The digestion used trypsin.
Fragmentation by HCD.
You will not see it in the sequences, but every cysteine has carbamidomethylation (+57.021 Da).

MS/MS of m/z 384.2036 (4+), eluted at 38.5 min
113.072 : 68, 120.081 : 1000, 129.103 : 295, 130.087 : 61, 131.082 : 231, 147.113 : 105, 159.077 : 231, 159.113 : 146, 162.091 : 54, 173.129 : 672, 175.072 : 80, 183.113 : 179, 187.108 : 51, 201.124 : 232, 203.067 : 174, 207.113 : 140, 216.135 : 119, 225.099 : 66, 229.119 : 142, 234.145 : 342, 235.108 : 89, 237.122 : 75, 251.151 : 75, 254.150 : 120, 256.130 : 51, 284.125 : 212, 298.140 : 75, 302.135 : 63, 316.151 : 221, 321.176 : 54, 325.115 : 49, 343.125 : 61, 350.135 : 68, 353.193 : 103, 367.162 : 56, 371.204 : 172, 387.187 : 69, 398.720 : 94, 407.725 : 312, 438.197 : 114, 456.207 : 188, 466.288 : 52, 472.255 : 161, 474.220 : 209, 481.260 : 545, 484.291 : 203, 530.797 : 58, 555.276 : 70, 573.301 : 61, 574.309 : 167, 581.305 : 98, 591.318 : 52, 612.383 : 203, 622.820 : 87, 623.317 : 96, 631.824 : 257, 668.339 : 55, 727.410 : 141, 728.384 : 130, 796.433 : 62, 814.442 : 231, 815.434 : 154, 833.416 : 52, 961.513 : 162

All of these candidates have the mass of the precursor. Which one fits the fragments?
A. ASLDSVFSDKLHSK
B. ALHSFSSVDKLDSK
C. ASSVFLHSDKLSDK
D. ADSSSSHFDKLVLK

A, sequence ASLDSVFSDKLHSK. Looking at matched b and y ions, we get 17 for A, 3 for B, 3 for C and 1 for D.

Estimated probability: 0.99
Labelled peaks: y1 (147.113), y2 (234.145), y3 (371.204), y4 (484.291), y5 (612.383), y6 (727.410), y7 (814.442), y7^2 (407.725), y8 (961.513), y8^2 (481.260), y8^3 (321.176), y9^2 (530.797), y10^2 (574.309), y11^2 (631.824), b2 (159.077), b4 (387.187), b5 (474.220), y1-H2O (129.103), y1-NH3 (130.087), y2-H2O (216.135), y3-H2O (353.193), y7-H2O (796.433), y7-H2O^2 (398.720), y8-H2O^2 (472.255), y11-H2O^2 (622.820), b3-H2O (254.150), b5-H2O (456.207), b6-H2O (555.276), b11-H2O^2 (573.301), a2 (131.082), int SV-CO (159.113), int SL-CO (173.129), int DS-CO (175.072), int SL-H2O (183.113), int SV (187.108), int SL (201.124), int DS (203.067), int FS-CO (207.113), int HS (225.099), int LD (229.119), int FS (235.108), int LH (251.151), int DSV-H2O (284.125), int SLD-H2O (298.140), int DSV (302.135), int SLD (316.151), int FSD (350.135), Imm-F (120.081), y11-H2O^2 M+1 (623.317)